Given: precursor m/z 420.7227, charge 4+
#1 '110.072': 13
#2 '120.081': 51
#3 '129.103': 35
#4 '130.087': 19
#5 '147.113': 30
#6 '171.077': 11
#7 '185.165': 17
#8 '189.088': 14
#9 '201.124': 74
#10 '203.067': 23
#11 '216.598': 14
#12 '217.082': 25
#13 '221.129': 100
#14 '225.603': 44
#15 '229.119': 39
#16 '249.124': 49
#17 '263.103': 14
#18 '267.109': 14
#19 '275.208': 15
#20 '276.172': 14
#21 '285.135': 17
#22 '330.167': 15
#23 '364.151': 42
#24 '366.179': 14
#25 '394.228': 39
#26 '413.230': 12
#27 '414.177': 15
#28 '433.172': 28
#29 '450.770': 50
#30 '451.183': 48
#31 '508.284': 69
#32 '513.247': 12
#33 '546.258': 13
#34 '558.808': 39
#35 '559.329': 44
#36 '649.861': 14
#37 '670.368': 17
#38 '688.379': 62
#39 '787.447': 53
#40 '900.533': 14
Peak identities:
| m/z | ion |
|---|---|
| 110.07 | immonium H |
| 120.08 | immonium F |
| 129.10 | y1-H2O |
| 130.09 | y1-NH3 |
| 147.11 | y1 |
| 189.09 | internal TD-CO |
| 201.12 | internal SL |
| 203.07 | internal DS |
| 217.08 | internal TD |
| 221.13 | a2 |
| 229.12 | internal DL |
| 249.12 | b2 |
| 263.10 | internal FD |
| 267.11 | internal EH |
| 275.21 | y2 |
| 276.17 | internal FK |
| 285.14 | internal HF |
| 330.17 | internal LTD |
| 364.15 | b3 |
| 366.18 | internal VEH |
| 394.23 | y6 2+ |
| 413.23 | internal HFK |
| 414.18 | internal EHF |
| 433.17 | b4-H2O |
| 450.77 | y7 2+ |
| 451.18 | b4 |
| 508.28 | y8 2+ |
| 513.25 | internal VEHF |
| 546.26 | b5-H2O |
| 558.81 | y9 2+ |
| 649.86 | y11-H2O 2+ |
| 670.37 | y5-H2O |
| 688.38 | y5 |
| 787.45 | y6 |
| 900.53 | y7 |
Likeliest peptide: TFDSLTDLVEHFKK
Estimated confidence: almost certain
Modified residues: none | Formula: C77H118N18O24 | Monoisotopic mass: 1678.8566 Da | Protein match: Tyrosine-protein phosphatase non-receptor type 6 (PTPN6, P29350) | Position in protein: 183-196 | Organism: Homo sapiens | Neutral mass: 1678.862 Da | Residues the ladder does not order: T1-F2, E10-F12

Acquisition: Source species: Homo sapiens. Fragmentation was done with HCD.